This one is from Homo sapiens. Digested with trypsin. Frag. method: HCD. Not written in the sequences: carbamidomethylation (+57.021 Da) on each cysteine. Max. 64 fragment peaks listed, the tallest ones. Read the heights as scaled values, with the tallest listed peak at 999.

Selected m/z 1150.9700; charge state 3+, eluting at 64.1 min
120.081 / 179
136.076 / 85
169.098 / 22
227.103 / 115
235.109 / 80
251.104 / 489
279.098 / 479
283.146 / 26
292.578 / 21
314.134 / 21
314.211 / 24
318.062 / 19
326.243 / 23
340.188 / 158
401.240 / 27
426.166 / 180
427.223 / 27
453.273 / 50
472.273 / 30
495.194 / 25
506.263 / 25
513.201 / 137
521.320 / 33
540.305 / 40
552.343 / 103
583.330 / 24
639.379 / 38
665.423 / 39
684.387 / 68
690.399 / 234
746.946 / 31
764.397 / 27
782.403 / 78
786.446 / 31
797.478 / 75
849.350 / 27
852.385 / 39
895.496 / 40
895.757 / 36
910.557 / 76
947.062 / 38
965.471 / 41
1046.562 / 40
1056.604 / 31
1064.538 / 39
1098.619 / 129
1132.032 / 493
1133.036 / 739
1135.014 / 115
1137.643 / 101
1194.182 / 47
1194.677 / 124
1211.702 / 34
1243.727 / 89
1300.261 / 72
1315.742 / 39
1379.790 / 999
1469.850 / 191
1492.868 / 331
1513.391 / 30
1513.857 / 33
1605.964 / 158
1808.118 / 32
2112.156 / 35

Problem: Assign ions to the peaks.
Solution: 521.320 y4 | 684.387 y5 +Y | 797.478 y6 +I | 910.557 y7 +I | 1098.619 y9 +GM | 1211.702 y10 +I | 1379.790 y12 +PA | 690.399 y12^2+ | 1492.868 y13 +I | 746.946 y13^2+ | 1605.964 y14 +I | 947.062 y17^2+ +SSL | 1137.643 y20^2+ +YFA | 1194.182 y21^2+ +L | 1243.727 y22^2+ +V | 1300.261 y23^2+ +L | 1469.850 y26^2+ +PEL | 1513.391 y27^2+ +S | 279.098 b2 +DY | 426.166 b3 +F | 513.201 b4 +S | 852.385 b7 +PEL | 965.471 b8 +L | 1064.538 b9 +V | 1194.677 y10-NH3 | 495.194 b4-H2O | 251.104 a2 | 169.098 int PA | 227.103 int PE | 235.109 int FS | 314.134 int SPE | 314.211 int SLI | 326.243 int LLV | 340.188 int PEL | 401.240 int SSLI | 427.223 int SPEL | 453.273 int PELL | 552.343 int PELLV | 583.330 int PAIGMI | 665.423 int PELLVL | 120.081 imm(F) | 136.076 imm(Y)

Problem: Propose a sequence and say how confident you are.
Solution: DYFSPELLVLYFASSLIIPAIGMIIYFARK
Est. probability: 0.99

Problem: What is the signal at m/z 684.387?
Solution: The peak at m/z 684.387 comes from y5, that is, the last 5 residues (YFARK), charge 1+.

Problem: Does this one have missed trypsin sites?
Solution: Count: 1. Location: after R29.

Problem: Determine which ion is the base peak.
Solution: The signal at m/z 1379.790 is annotated y12: the last 12 residues (PAIGMIIYFARK), charge 1+.

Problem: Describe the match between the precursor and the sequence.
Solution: The mass error is +4.9 ppm, as the calculated m/z is 1150.9644.